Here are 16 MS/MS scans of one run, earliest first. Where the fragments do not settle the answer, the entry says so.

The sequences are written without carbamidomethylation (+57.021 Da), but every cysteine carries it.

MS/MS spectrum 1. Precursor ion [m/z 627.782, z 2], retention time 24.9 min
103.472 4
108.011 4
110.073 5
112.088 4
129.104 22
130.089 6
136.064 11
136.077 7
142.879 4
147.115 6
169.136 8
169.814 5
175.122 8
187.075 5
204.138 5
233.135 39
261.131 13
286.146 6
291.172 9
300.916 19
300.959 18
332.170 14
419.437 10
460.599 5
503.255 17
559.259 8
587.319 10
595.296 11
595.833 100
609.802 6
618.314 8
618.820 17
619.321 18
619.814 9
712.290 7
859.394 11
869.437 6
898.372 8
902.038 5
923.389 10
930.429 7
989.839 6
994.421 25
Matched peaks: y1 (147.115); y2 (204.138); y3 (291.172); y5 (503.255); y9 (923.389); y10 (994.421); b2 (261.131); b3 (332.170); y1-H2O (129.104); y1-NH3 (130.089); y9-CH4SO (859.394); y10-CH4SO (930.429); a2 (233.135)
Peptide: M[+15.9949]IAGM[+15.9949]DTPDSGK 99%
Monoisotopic mass: 1253.5268 Da | Taxon: Brochothrix thermosphacta

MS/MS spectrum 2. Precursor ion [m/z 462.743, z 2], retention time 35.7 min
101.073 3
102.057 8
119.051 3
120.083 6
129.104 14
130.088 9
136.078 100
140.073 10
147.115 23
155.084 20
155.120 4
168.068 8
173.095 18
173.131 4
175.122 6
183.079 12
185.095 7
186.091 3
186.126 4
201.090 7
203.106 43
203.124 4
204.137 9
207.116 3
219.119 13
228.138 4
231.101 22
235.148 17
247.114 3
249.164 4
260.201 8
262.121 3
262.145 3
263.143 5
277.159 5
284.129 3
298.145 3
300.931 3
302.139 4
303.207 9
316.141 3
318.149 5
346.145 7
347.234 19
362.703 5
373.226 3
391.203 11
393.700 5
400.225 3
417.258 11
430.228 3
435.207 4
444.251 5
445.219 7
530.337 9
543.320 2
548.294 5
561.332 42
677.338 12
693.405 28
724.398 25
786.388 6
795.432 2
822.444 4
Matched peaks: y1 (147.115); y2 (260.201); y3 (347.234); y5 (561.332); y6 (724.398); y6++ (362.703); y7 (795.432); b2 (201.090); y1-H2O (129.104); y1-NH3 (130.088); y4-H2O (444.251); y5-H2O (543.320); b2-H2O (183.079); b3-H2O (346.145); b4-H2O (445.219); a1 (102.057); a2 (173.095); internal YV-CO (235.148); internal YV (263.143); internal VDS-H2O (284.129); internal VDS (302.139); Y immonium (136.078)
Peptide: EAYVDSLK 99%
Monoisotopic mass: 923.4600 Da
Further peaks fit a co-eluting peptide: TEYLNVGK (2+), giving y2 (204.137); b2 (231.101); y3 (303.207); y5 (530.337); y6 (693.405); y7 (822.444)

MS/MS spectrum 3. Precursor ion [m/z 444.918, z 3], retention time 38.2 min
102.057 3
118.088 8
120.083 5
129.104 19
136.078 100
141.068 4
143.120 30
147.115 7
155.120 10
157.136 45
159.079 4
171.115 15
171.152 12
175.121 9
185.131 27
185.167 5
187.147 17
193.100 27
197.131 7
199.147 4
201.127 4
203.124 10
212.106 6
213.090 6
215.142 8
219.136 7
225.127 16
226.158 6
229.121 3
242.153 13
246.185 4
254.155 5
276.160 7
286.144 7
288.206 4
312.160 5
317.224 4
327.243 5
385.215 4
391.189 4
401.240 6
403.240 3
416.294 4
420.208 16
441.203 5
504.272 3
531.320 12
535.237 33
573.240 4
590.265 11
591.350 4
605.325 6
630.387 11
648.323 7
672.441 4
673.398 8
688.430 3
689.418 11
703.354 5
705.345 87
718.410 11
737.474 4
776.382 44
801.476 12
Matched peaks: y1 (147.115); y2 (246.185); y3 (317.224); y4 (416.294); y5 (531.320); y6 (630.387); b5 (590.265); b6 (703.354); y1-H2O (129.104); b5-NH3 (573.240); E immonium (102.057)
Peptide: KM[+15.9949]AENIVDVAVK 90%
Monoisotopic mass: 1331.7119 Da
Further peaks fit a co-eluting peptide: LAGIDMNR (2+), giving y1 (175.121); b2 (185.131); b3 (242.153); y3 (420.208); y4 (535.237); y5 (648.323); y6 (705.345); y7 (776.382)

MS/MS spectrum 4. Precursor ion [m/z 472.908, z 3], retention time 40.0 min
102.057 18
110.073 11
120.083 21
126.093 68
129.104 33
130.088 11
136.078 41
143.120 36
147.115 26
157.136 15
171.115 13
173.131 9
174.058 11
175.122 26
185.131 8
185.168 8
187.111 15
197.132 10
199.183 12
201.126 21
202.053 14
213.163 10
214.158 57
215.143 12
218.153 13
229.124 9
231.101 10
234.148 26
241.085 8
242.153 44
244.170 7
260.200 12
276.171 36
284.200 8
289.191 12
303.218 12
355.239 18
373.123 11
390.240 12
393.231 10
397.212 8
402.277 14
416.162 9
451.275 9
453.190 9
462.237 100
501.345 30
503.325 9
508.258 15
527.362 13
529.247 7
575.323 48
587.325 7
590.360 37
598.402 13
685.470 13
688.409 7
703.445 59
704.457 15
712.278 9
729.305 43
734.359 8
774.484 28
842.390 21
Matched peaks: y1 (175.122); y2 (276.171); y4 (462.237); y5 (575.323); y6 (688.409); b4 (453.190); b6 (729.305); b7 (842.390); b6-NH3 (712.278); internal IIG (284.200); E immonium (102.057); H immonium (110.073); F immonium (120.083)
Peptide: NNHSFEIIGETR 99%
Monoisotopic mass: 1415.6793 Da | Taxon: Brochothrix thermosphacta
Further peaks fit a co-eluting peptide: EEAIVLAAK (2+), giving y1 (147.115); y2 (218.153); y3 (289.191); y4 (402.277); y5 (501.345); y7 (685.470)

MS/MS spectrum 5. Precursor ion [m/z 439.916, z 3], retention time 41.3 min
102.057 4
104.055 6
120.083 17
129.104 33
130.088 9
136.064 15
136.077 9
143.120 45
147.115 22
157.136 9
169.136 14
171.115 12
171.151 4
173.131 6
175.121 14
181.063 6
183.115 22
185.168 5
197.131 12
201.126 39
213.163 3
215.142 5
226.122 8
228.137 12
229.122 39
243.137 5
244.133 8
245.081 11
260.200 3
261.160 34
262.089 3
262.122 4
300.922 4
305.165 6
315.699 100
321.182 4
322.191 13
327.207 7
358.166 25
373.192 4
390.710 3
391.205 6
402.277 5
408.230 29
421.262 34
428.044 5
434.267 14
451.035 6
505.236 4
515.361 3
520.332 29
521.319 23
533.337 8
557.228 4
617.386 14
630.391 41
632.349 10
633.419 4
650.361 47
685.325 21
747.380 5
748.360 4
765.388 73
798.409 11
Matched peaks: y1 (175.121); y2 (322.191); y3 (421.262); y4 (520.332); y5 (633.419); b6 (685.325); b7 (798.409); y2-NH3 (305.165); b4-H2O++ (226.122); a3 (327.207); E immonium (102.057); F immonium (120.083)
Peptide: KPENTDIVVFR 99%
Monoisotopic mass: 1316.7089 Da | Taxon: Brochothrix thermosphacta

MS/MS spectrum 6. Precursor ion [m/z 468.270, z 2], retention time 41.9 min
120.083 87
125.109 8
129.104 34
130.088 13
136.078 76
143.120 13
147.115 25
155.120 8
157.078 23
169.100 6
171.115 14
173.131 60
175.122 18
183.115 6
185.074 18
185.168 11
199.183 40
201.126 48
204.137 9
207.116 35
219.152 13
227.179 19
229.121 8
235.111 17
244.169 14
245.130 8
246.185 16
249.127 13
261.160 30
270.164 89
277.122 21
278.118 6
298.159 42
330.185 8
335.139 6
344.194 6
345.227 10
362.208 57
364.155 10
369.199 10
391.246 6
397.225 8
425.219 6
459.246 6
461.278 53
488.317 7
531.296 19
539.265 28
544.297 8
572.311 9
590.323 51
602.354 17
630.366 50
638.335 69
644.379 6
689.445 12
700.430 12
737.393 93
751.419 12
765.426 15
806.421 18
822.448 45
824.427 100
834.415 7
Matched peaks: y1 (147.115); y2 (246.185); y4 (488.317); y5 (602.354); y6 (765.426); y7 (822.448); b2 (171.115); y1-H2O (129.104); y1-NH3 (130.088); a2 (143.120); Y immonium (136.078)
Peptide: LGYNLEVK 90%
Monoisotopic mass: 934.5124 Da
Further peaks fit a co-eluting peptide: LSFEVTGGK (2+), giving b2 (201.126); y2 (204.137); y3 (261.160); y4 (362.208); y5 (461.278); y6 (590.323); y7 (737.393); y8 (824.427)

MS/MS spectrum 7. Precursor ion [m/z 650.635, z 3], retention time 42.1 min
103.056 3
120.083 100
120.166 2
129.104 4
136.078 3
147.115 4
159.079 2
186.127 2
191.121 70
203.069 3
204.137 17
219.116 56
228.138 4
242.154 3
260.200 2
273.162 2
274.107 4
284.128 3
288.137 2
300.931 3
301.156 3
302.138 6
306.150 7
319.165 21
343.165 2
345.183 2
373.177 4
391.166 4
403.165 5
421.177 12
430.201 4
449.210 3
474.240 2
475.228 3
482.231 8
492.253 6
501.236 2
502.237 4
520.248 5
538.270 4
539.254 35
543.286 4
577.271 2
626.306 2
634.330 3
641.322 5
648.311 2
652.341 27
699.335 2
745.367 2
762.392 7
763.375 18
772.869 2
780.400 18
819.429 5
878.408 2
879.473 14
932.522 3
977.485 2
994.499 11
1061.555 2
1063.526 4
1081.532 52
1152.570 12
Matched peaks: y8 (977.485); y11++ (699.335); y12++ (772.869); F immonium (120.083); Y immonium (136.078)
Peptide: EEFFEQYGYNKENPR 60%

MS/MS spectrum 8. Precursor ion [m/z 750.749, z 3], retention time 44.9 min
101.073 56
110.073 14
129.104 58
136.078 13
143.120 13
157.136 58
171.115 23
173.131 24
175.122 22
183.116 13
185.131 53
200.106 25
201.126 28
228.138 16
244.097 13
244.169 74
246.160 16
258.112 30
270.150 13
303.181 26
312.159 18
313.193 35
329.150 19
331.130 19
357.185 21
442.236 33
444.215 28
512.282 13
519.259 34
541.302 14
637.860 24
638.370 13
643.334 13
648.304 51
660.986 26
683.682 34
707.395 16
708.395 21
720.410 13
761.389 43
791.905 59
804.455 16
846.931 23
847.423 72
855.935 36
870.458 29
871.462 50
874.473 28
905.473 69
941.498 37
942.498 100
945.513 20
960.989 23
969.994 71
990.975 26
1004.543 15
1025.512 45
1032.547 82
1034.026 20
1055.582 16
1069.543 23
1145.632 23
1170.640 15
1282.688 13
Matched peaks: y2 (244.169); y13++ (720.410); y15++ (804.455); y19++ (1004.543); b6 (643.334); y1-H2O (129.104); H immonium (110.073); Y immonium (136.078)
Peptide: KNPATMPAPVGEYSHVTIIPK 90%
Monoisotopic mass: 2249.1878 Da | Taxon: Brochothrix thermosphacta
Further peaks fit a co-eluting peptide: LAQEVQGNEHISALIESEQR (3+), giving y1 (175.122); b2 (185.131); y2 (303.181); b3 (313.193); b4 (442.236); y4 (519.259); y5 (648.304); y6 (761.389); y7 (874.473); y8 (945.513); y9 (1032.547); y10 (1145.632); y11 (1282.688)

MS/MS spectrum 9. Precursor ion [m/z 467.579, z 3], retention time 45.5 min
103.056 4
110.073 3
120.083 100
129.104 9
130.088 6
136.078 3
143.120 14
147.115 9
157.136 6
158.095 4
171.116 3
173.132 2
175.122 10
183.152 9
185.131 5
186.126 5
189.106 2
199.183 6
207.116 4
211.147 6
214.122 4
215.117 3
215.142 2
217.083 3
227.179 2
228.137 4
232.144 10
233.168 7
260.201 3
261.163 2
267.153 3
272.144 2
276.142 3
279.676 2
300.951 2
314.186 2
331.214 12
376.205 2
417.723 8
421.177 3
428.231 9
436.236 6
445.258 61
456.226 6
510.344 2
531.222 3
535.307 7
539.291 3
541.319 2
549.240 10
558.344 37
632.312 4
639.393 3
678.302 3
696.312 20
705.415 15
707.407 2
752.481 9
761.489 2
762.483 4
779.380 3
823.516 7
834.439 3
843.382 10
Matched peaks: y1 (175.122); y2 (232.144); y3 (331.214); y4 (445.258); y5 (558.344); y5++ (279.676); y6 (705.415); b2 (276.142); b5 (549.240); b6 (696.312); b7 (843.382); y1-NH3 (158.095); y2-NH3 (215.117); y3-NH3 (314.186); y4-NH3 (428.231); y5-NH3 (541.319); b6-CH4SO (632.312); b6-H2O (678.302); b7-CH4SO (779.380); internal NV-CO (186.126); internal NV (214.122); internal IN (228.137); internal FI-CO (233.168); internal FI (261.163); internal DSAF (421.177); F immonium (120.083)
Peptide: M[+15.9949]KDSAFFINVGR 98%
Monoisotopic mass: 1399.6918 Da

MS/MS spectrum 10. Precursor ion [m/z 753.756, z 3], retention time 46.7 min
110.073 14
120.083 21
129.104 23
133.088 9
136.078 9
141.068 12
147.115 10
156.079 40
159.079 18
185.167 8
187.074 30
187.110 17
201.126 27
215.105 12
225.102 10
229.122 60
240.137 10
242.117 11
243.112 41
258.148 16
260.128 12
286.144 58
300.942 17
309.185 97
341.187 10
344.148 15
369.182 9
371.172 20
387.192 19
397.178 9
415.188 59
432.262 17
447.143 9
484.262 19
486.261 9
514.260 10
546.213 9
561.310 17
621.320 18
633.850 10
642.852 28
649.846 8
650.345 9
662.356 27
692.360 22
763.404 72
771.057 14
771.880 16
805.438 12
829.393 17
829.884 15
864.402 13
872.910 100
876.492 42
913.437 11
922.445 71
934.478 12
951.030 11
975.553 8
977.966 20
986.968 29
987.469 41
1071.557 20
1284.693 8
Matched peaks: y4 (432.262); y5 (561.310); y6 (662.356); y7 (763.404); y8 (876.492); y9 (975.553); y18++ (951.030); b2 (159.079); b3 (260.128); b13 (1284.693); b13++ (642.852); b2-H2O (141.068); b3-H2O (242.117); b4-H2O (341.187); b13-H2O++ (633.850); internal GTV-H2O (240.137); internal GTV (258.148); internal EGV (286.144); internal TEGV (387.192)
Peptide: TGTVTNGKPVLTDVITTEGVTR 90%
Monoisotopic mass: 2258.2118 Da

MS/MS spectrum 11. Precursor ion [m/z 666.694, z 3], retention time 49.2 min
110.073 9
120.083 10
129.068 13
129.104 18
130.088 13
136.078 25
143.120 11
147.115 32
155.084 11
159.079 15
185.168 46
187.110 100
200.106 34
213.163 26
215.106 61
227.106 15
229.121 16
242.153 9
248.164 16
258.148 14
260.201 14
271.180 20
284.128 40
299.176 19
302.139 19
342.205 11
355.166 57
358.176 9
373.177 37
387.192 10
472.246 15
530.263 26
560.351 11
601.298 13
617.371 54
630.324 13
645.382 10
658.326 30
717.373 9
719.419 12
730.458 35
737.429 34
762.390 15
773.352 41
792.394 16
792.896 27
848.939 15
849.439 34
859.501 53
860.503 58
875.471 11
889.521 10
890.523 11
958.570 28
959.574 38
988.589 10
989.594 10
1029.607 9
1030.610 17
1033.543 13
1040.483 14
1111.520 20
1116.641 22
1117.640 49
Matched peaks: y1 (147.115); y2 (260.201); y5 (560.351); y6 (617.371); y7 (730.458); y8 (859.501); y9 (958.570); y10 (1029.607); y11 (1116.641); y1-H2O (129.104); y1-NH3 (130.088); F immonium (120.083); y8 isotope (860.503)
Peptide: FGGMFKDVSAVELGSNVIK 99%
Monoisotopic mass: 1997.0292 Da | Taxon: Brochothrix thermosphacta

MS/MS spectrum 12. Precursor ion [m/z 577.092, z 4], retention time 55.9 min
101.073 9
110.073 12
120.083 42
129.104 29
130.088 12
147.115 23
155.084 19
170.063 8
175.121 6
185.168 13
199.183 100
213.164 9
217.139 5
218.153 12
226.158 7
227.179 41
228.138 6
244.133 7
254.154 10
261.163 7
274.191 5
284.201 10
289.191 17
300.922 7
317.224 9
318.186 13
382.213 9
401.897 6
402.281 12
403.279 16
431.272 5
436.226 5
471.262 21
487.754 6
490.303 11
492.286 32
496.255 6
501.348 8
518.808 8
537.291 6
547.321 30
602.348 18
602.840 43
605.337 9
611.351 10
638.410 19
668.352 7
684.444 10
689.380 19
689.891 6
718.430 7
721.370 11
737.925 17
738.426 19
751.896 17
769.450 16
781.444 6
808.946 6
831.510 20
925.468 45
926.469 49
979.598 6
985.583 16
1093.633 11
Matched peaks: y1 (147.115); y2 (218.153); y3 (289.191); y4 (402.281); y5 (501.348); y6 (638.410); y7 (769.450); y9 (979.598); y9++ (490.303); y10++ (518.808); y11 (1093.633); y11++ (547.321); y12++ (611.351); y15++ (737.925); y15+++ (492.286); b2 (227.179); b6 (684.444); b7 (831.510); b9 (985.583); y1-H2O (129.104); y1-NH3 (130.088); y12-NH3++ (602.840); a2 (199.183); internal PG (155.084); internal VI-CO (185.168); internal VI (213.164); internal VQ (228.138); internal DK (244.133); internal PGV (254.154); internal LF (261.163); internal VIA (284.201); internal PGVQ (382.213); Q immonium (101.073); H immonium (110.073); F immonium (120.083); y15++ isotope (738.426)
Peptide: IIDKTLFPGVQGGPLMHVIAAK 99%
Monoisotopic mass: 2304.3028 Da | Taxon: Brochothrix thermosphacta

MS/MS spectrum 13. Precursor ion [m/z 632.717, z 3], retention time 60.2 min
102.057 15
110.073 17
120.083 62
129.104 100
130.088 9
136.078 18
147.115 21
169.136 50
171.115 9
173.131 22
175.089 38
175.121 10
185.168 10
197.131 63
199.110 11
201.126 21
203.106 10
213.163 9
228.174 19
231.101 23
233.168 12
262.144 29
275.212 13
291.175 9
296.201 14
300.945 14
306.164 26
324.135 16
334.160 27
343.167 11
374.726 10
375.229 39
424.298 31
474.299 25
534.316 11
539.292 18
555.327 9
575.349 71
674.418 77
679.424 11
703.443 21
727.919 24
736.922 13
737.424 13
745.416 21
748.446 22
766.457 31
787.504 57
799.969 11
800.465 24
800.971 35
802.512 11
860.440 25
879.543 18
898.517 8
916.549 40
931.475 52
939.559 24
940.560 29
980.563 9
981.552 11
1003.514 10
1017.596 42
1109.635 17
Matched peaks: y1 (147.115); y2 (275.212); y6 (703.443); y7 (802.512); y15++ (800.971); y15+++ (534.316); b2 (197.131); b3 (296.201); y1-H2O (129.104); y1-NH3 (130.088); a2 (169.136); E immonium (102.057)
Peptide: VPVPTGSLTELVTVLDKK 90%
Monoisotopic mass: 1895.0979 Da

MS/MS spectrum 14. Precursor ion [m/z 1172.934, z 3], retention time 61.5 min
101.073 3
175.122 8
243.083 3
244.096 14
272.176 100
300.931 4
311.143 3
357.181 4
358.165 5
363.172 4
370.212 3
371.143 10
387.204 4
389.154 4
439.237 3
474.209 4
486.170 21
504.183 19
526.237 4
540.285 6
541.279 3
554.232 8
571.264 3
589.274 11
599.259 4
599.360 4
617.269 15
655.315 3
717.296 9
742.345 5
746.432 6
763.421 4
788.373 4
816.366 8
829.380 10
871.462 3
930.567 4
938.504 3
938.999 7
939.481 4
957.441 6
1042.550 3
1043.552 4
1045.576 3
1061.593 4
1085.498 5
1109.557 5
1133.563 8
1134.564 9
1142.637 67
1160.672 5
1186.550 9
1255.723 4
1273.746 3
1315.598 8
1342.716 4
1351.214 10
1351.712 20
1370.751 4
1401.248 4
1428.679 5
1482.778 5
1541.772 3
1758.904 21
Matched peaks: y1 (175.122); y3 (439.237); y4 (540.285); y5 (655.315); y6 (742.345); y7 (829.380); y8 (957.441); y9 (1085.498); y10 (1186.550); y11 (1315.598); y12 (1428.679); y13 (1541.772); y26++ (1351.214); b3 (244.096); b5 (554.232); b6 (717.296); b7 (816.366); a2 (101.073); a5 (526.237); a7 (788.373); precursor++ (1758.904); internal FYY (474.209); y26++ isotope (1351.712)
Peptide: AGDFYYVPSGTVHAIGAGIVILETQQSSDTTYR 99%
Monoisotopic mass: 3515.7209 Da | Taxon: Brochothrix thermosphacta

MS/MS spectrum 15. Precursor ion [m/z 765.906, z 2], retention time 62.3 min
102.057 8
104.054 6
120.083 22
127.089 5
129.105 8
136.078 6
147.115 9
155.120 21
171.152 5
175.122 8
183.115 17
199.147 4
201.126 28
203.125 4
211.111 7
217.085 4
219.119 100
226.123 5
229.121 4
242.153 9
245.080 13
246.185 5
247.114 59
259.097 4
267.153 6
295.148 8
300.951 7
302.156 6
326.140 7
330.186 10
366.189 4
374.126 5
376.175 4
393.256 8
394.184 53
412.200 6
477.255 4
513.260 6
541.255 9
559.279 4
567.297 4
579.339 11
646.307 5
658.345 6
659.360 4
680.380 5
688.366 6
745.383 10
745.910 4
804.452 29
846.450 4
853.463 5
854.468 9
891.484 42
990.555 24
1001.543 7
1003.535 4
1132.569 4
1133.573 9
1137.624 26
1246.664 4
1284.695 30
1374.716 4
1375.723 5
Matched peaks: y1 (147.115); y2 (246.185); y3 (393.256); y4 (579.339); y6 (804.452); y7 (891.484); y8 (990.555); y9 (1137.624); y10 (1284.695); b2 (247.114); b3 (394.184); b4 (541.255); y1-H2O (129.105); b2-CH4SO (183.115); b3-CH4SO (330.186); b3-H2O (376.175); b4-CH4SO (477.255); a2 (219.119); a3 (366.189); a4 (513.260); internal PQ (226.123); internal FF-CO (267.153); internal FF (295.148); internal PQWFV (658.345); M immonium (104.054); F immonium (120.083)
Peptide: M[+15.9949]VFFVSPQWFVK 99%
Monoisotopic mass: 1529.7741 Da | Taxon: Brochothrix thermosphacta

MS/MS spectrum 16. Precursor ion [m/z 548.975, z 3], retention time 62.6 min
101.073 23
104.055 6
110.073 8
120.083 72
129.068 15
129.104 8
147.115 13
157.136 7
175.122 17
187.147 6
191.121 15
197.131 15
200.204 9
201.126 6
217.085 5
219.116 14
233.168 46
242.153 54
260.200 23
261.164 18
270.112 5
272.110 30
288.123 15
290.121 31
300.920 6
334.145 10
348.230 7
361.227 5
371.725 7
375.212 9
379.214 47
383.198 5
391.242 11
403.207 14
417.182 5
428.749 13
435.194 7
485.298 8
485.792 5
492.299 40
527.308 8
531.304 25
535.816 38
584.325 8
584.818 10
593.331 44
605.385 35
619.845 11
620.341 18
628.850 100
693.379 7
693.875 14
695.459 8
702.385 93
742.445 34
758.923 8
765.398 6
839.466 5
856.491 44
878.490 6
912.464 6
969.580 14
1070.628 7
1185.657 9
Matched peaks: y1 (175.122); y3 (379.214); y4 (492.299); y5 (605.385); y6 (742.445); y6++ (371.725); y7 (856.491); y7++ (428.749); y8 (969.580); y9 (1070.628); y9++ (535.816); y10 (1185.657); y10++ (593.331); y11++ (628.850); y12++ (702.385); y13++ (758.923); b2 (129.068); b3 (242.153); y7-NH3 (839.466); y9-NH3++ (527.308); y10-H2O++ (584.325); y10-NH3++ (584.818); y11-H2O++ (619.845); y11-NH3++ (620.341); y12-H2O++ (693.379); y12-NH3++ (693.875); a2 (101.073); internal FA-CO (191.121); internal DT (217.085); internal FA (219.116); internal LF-CO (233.168); internal LF (261.164); internal ADT-H2O (270.112); internal ADT (288.123); internal FAD (334.145); internal FADT (435.194); H immonium (110.073); F immonium (120.083)
Peptide: GALFADTLNHLIGFR 99%
Monoisotopic mass: 1643.8784 Da

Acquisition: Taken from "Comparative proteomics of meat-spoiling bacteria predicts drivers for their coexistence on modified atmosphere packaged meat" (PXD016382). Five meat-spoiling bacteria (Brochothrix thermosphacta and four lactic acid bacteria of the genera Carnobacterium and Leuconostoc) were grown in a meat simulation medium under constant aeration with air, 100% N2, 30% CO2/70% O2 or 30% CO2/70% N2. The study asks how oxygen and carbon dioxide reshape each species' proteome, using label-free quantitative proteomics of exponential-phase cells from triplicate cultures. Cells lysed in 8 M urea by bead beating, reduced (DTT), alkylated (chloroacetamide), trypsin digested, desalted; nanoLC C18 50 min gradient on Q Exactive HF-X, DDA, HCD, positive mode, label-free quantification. The sample: material: bacterial cells; medium: meat simulation medium; time: exponential growth phase. The proteins were cleaved with trypsin. The fragmentation method was HCD, and the measurements were made on Q Exactive HF-X.